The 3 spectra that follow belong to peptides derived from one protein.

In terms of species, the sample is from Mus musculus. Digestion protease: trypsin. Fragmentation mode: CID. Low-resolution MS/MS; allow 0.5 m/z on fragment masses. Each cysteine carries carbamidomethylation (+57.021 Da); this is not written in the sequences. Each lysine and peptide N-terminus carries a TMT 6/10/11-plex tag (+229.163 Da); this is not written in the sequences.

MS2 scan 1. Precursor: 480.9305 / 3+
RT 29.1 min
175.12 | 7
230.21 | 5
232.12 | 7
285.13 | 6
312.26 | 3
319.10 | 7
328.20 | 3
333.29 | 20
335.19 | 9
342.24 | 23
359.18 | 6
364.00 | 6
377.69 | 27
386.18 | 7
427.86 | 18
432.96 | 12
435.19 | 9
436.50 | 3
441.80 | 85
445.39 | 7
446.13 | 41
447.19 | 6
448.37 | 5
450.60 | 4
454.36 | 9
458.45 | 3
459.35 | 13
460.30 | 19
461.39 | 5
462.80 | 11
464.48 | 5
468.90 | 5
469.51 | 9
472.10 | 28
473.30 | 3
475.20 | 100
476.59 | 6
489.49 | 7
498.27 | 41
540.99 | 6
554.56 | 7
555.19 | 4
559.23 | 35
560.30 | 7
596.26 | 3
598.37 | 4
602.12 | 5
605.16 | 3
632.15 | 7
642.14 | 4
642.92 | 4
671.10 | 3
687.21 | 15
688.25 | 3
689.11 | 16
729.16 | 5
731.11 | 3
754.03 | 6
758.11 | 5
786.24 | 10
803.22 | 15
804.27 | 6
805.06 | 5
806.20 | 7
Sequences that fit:
1. SHDNAQLITGR (almost certain, 99%)
Marked peaks: 175.12: y1 +R, 232.12: y2 +G, 446.13: y4 +IT, 559.23: y5 +L, 687.21: y6 +Q, 454.36: b2 +SH, 342.24: b4 2+ +DN, 377.69: b5 2+ +A, 441.80: b6 2+ +Q, 498.27: b7 2+ +L, 335.19: y6-H2O 2+, 427.86: y8-H2O 2+, 333.29: y3 or b4-H2O 2+, 475.20: prec-H2O 3+, 447.19: y4 isotope, 560.30: y5 isotope, 688.25: y6 isotope

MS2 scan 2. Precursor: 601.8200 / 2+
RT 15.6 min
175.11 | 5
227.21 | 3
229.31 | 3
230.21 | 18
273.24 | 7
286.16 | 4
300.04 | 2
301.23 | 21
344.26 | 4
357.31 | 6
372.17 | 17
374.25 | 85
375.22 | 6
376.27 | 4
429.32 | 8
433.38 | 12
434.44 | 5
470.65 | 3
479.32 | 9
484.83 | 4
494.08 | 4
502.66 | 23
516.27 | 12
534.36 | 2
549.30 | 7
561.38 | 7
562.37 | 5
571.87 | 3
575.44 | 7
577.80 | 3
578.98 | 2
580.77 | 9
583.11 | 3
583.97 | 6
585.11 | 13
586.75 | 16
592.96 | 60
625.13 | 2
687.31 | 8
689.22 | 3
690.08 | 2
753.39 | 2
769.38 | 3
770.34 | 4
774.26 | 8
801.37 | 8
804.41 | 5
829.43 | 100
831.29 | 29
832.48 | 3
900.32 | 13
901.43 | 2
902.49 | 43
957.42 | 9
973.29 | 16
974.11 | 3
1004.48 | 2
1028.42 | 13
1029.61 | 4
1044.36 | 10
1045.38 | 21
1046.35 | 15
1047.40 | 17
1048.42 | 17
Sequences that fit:
1. AAGSSPEAGAR (almost certain, 99%)
Marked peaks: 175.11: y1 +R, 374.25: y4 +AGA, 687.31: y7 +SPE, 774.26: y8 +S, 831.29: y9 +G, 902.49: y10 +A, 301.23: b1 +A, 372.17: b2 +A, 429.32: b3 +G, 516.27: b4 +S, 829.43: b7 +SPE, 900.32: b8 +A, 957.42: b9 +G, 1028.42: b10 +A, 286.16: y3-NH3, 585.11: b5-H2O, 273.24: a1, 801.37: a7, 592.96: prec-H2O 2+, 375.22: y4 isotope, 832.48: y9 isotope, 901.43: b8 isotope, 1029.61: b10 isotope

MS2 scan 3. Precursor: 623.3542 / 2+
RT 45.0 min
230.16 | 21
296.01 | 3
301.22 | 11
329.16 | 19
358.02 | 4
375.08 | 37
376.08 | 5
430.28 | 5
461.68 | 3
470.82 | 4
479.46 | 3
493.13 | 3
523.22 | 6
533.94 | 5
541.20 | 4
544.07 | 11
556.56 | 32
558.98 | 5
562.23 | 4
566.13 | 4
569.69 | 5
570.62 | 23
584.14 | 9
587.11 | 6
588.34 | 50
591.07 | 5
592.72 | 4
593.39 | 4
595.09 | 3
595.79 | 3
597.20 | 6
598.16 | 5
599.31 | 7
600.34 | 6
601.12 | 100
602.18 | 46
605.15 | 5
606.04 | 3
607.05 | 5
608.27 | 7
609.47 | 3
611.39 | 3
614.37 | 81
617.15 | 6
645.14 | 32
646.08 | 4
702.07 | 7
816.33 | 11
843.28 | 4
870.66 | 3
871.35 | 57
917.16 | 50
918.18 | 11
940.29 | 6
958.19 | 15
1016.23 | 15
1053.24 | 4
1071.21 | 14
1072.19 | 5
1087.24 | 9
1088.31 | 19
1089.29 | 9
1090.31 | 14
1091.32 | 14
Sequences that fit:
1. VTNTPESLR (almost certain, 99%)
Marked peaks: 375.08: y3 +SLR, 601.12: y5 +PE, 702.07: y6 +T, 816.33: y7 +N, 917.16: y8 +T, 329.16: b1 +V, 430.28: b2 +T, 544.07: b3 +N, 645.14: b4 +T, 871.35: b6 +PE, 958.19: b7 +S, 1071.21: b8 +L, 358.02: y3-NH3, 584.14: y5-NH3, 940.29: b7-H2O, 1053.24: b8-H2O, 617.15: a4, 843.28: a6, 301.22: y5 2+ or a1, 614.37: prec-H2O 2+, 376.08: y3 isotope, 602.18: y5 isotope, 646.08: b4 isotope, 918.18: y8 isotope, 1072.19: b8 isotope

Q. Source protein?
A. Disintegrin and metalloproteinase domain-containing protein 19 (Adam19, O35674).

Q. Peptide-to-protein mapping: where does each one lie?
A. SHDNAQLITGR (295-305), VTNTPESLR (778-786), AAGSSPEAGAR (816-826).

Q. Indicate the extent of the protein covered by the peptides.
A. Covered: 31 of 920 residues = 3%.